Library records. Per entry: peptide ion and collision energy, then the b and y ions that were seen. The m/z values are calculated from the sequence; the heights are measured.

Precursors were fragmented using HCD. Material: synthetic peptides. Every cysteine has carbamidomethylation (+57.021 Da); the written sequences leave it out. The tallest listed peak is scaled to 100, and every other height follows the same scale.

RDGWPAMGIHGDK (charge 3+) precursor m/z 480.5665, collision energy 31
147.113;38 (y1)
228.614;9 (y4(2+))
258.122;19 (b4(2+))
262.140;4 (y2)
272.135;5 (b2)
306.648;13 (b5(2+))
313.666;5 (y6(2+))
319.161;12 (y3)
329.157;10 (b3)
342.167;3 (b6(2+))
379.187;13 (y7(2+))
407.687;1 (b7(2+))
436.198;1 (b8(2+))
456.220;26 (y4)
463.232;22 (y9(2+))
515.236;100 (b4)
569.304;11 (y5)
589.780;1 (b11(2+))
626.326;41 (y6)
647.293;2 (b12(2+))
683.326;39 (b6)
757.366;50 (y7)
814.366;5 (b7)
828.403;18 (y8)
871.388;8 (b8)
925.456;6 (y9)
984.472;2 (b9)

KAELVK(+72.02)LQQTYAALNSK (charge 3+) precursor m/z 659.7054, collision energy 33
147.113;30 (y1)
200.139;11 (b2)
234.145;15 (y2)
329.182;11 (b3)
348.188;40 (y3)
371.229;32 (b6(2+))
427.771;4 (b7(2+))
434.232;2 (y8(2+))
442.266;33 (b4)
461.272;25 (y4)
491.800;2 (b8(2+))
532.309;35 (y5)
541.334;45 (b5)
555.830;3 (b9(2+))
603.346;71 (y6)
606.353;4 (b10(2+))
741.451;52 (b6)
766.409;100 (y7)
768.425;5 (y13(2+))
854.535;35 (b7)
867.457;42 (y8)
982.593;19 (b8)
995.516;22 (y9)
1110.652;4 (b9)
1123.574;7 (y10)
1211.699;2 (b10)
1236.658;2 (y11)

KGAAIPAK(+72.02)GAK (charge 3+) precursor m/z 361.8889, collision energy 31
138.089;13 (y3(2+))
147.113;58 (y1)
186.124;14 (b2)
218.150;14 (y2)
238.147;3 (y4(2+))
257.161;15 (b3)
275.171;25 (y3)
322.192;100 (y6(2+))
328.198;81 (b4)
414.253;2 (y8(2+))
441.282;88 (b5)
475.287;30 (y4)
546.325;59 (y5)
643.377;100 (y6)
756.461;1 (y7)
827.499;2 (y8)